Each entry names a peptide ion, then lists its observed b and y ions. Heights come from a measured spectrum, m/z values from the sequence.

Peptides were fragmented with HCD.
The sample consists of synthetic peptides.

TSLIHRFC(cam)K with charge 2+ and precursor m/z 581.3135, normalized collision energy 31
147.11	323 <y1>
189.09	143 <b2>
302.17	248 <b3>
307.14	71 <y2>
374.19	212 <y5 2+>
430.73	103 <y6 2+>
487.27	229 <y7 2+>
530.79	194 <y8 2+>
610.31	106 <y4>
747.37	999 <y5>
860.46	470 <y6>
973.54	177 <y7>

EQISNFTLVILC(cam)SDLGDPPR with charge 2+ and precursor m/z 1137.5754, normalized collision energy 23
258.11	43 <b2>
369.22	947 <y3>
484.25	52 <y4>
541.27	111 <y5>
719.34	142 <b6>
820.38	59 <b7>
856.42	168 <y8>
933.47	162 <b8>
1009.02	58 <y18 2+>
1016.45	475 <y9>
1032.54	260 <b9>
1073.05	66 <y19 2+>
1129.53	999 <y10>
1145.62	276 <b10>
1242.61	532 <y11>
1341.68	276 <y12>
1454.77	58 <y13>

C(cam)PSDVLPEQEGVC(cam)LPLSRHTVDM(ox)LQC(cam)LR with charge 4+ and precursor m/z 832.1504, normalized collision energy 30
175.12	255 <y1>
288.20	59 <y2>
345.12	79 <b3>
460.15	224 <b4>
559.22	475 <b5>
576.29	86 <y4>
581.30	126 <y14 3+>
672.30	999 <b6>
705.36	67 <y17 3+>
724.37	85 <y18 3+>
766.38	90 <y12 2+>
822.92	61 <y13 2+>
836.41	204 <y6>
871.45	972 <y14 2+>
885.43	125 <y22 3+>
898.40	177 <b8>
923.13	59 <y23 3+>
927.99	207 <y15 2+>
1008.00	455 <y16 2+>
1057.54	87 <y17 2+>
1086.05	265 <y18 2+>
1150.57	148 <y19 2+>
1151.55	179 <y9>
1155.50	107 <b10>
1212.52	165 <b11>

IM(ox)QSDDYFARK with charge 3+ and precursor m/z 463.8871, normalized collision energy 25
147.11	24 <y1>
187.63	3 <y3 2+>
261.13	174 <b2>
261.16	82 <y4 2+>
303.21	24 <y2>
342.70	247 <y5 2+>
374.25	220 <y3>
389.19	39 <b3>
400.21	106 <y6 2+>
457.72	26 <y7 2+>
476.22	18 <b4>
501.24	175 <y8 2+>
521.32	335 <y4>
565.27	547 <y9 2+>
591.24	51 <b5>
622.27	15 <b10 2+>
638.78	999 <y10 2+>
684.38	94 <y5>
706.27	158 <b6>
799.41	51 <y6>
869.33	34 <b7>
914.44	32 <y7>
1001.47	71 <y8>
1129.53	4 <y9>

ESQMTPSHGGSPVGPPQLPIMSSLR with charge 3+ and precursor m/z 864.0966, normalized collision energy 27
175.12	116 <y1>
345.14	40 <b3>
402.23	86 <y7 2+>
462.27	43 <y4>
571.32	52 <y10 2+>
577.23	41 <b5>
593.31	51 <y5>
619.85	999 <y11 2+>
648.36	229 <y12 2+>
676.80	43 <b14 2+>
725.33	63 <b15 2+>
746.42	130 <y14 2+>
803.44	899 <y7>
837.88	50 <b17 2+>
894.42	148 <b18 2+>
916.53	116 <y8>
959.00	59 <y19 2+>
999.49	44 <b20 2+>
1007.53	202 <y20 2+>
1058.05	82 <y21 2+>
1099.45	123 <b11>
1123.57	124 <y22 2+>
1141.64	472 <y10>
1295.57	258 <b13>
1352.59	283 <b14>

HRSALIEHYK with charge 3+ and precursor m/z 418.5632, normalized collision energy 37
147.11	587 <y1>
147.59	105 <b2 2+>
191.10	425 <b3 2+>
226.62	367 <b4 2+>
283.16	325 <b5 2+>
294.17	84 <b2>
310.18	401 <y2>
339.71	108 <b6 2+>
381.20	157 <b3>
447.24	156 <y3>
452.24	721 <b4>
472.76	122 <b8 2+>
565.32	849 <b5>
576.28	109 <y4>
678.40	296 <b6>
807.45	999 <b7>

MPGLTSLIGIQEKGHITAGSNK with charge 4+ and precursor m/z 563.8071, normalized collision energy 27
147.11	67 <y1>
261.16	58 <y2>
286.12	31 <b3>
345.69	44 <y7 2+>
399.21	60 <b4>
405.21	90 <y4>
423.89	29 <y12 3+>
442.73	37 <y9 2+>
461.58	98 <y13 3+>
476.25	144 <y5>
480.59	171 <y14 3+>
506.78	92 <y10 2+>
518.29	156 <y15 3+>
521.62	60 <b15 3+>
559.31	183 <b16 3+>
571.30	117 <y11 2+>
577.29	301 <y6>
584.99	57 <y17 3+>
587.29	40 <b6>
592.99	47 <b17 3+>
618.67	239 <y18 3+>
635.33	257 <y12 2+>
675.38	322 <y20 3+>
690.38	49 <y7>
691.87	135 <y13 2+>
700.37	229 <b7>
707.73	999 <y21 3+>
713.39	50 <b14 2+>
720.38	885 <y14 2+>
776.93	236 <y15 2+>
781.92	164 <b15 2+>
813.45	51 <b8>
833.47	47 <y16 2+>
870.48	109 <b9>
876.98	79 <y17 2+>
884.46	51 <y9>
927.51	107 <y18 2+>
1012.55	77 <y10>
1012.56	77 <y20 2+>

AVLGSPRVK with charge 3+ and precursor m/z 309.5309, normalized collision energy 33
147.11	62 <y1>
171.11	251 <b2>
246.18	31 <y2>
250.17	125 <y4 2+>
293.69	43 <y5 2+>
322.20	18 <y6 2+>
378.74	14 <y7 2+>
402.28	46 <y3>
499.34	443 <y4>
586.37	215 <y5>
643.39	999 <y6>
756.47	59 <y7>

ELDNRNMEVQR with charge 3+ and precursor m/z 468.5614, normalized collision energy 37
175.12	661 <y1>
243.13	31 <b2>
303.18	454 <y2>
402.25	999 <y3>
466.74	128 <y7 2+>
523.76	892 <y8 2+>
531.29	777 <y4>
581.28	564 <y9 2+>
637.82	42 <y10 2+>
662.33	212 <y5>
776.37	187 <y6>

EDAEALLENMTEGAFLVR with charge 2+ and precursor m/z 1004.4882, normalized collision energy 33
175.12	252 <y1>
245.08	131 <b2>
274.19	127 <y2>
316.11	320 <b3>
387.27	167 <y3>
445.16	159 <b4>
516.19	344 <b5>
534.34	215 <y4>
605.38	67 <y5>
629.28	270 <b6>
662.40	442 <y6>
742.36	83 <b7>
791.44	212 <y7>
871.40	38 <b8>
892.49	494 <y8>
985.45	24 <b9>
1023.53	301 <y9>
1116.49	29 <b10>
1137.57	742 <y10>
1266.61	999 <y11>
1379.70	844 <y12>
1492.78	294 <y13>
1563.82	133 <y14>
1692.86	17 <y15>

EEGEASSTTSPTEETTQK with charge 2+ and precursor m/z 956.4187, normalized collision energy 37
147.11	54 <y1>
259.09	328 <b2>
275.17	138 <y2>
316.11	253 <b3>
376.22	380 <y3>
445.16	129 <b4>
477.27	590 <y4>
603.23	30 <b6>
606.31	359 <y5>
735.35	203 <y6>
836.40	91 <y7>
933.45	999 <y8>
1020.48	534 <y9>
1121.53	351 <y10>
1222.58	269 <y11>
1309.61	264 <y12>
1396.64	220 <y13>
1467.68	118 <y14>

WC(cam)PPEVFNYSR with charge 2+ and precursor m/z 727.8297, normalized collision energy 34
175.12	34 <y1>
262.15	18 <y2>
343.67	2 <y5 2+>
347.12	132 <b2>
425.21	25 <y3>
444.17	3 <b3>
506.25	284 <y8 2+>
539.26	49 <y4>
554.77	725 <y9 2+>
634.79	9 <y10 2+>
686.33	142 <y5>
785.39	199 <y6>
914.44	134 <y7>
916.40	3 <b7>
1011.49	460 <y8>
1108.54	999 <y9>
1268.57	19 <y10>